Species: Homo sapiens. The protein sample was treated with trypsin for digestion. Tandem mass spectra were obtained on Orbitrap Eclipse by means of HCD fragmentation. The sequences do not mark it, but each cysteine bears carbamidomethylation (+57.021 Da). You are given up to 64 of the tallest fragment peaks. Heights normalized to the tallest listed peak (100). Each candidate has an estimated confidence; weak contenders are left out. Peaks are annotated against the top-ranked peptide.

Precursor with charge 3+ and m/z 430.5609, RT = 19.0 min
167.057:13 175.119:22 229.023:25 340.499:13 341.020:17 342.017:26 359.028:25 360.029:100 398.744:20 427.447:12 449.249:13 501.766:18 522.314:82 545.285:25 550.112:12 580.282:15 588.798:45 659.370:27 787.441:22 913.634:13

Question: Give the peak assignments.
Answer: 175.12 y1, 522.31 y4, 659.37 y5, 787.44 y6, 501.77 y8^2, 545.29 y9^2, 588.80 y10^2, 580.28 y10-NH3^2

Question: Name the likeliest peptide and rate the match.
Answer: ISSSQQHPHLR
How sure: 99%
Competing matches: none

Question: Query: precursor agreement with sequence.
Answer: Calculation gives m/z 430.5618, hence an error of -2.1 ppm.

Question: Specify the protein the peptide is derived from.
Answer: Neurofibromin (NF1, P21359), residues 2584 to 2594.

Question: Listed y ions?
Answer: y1, y4, y5, y6, y8, y9 and y10.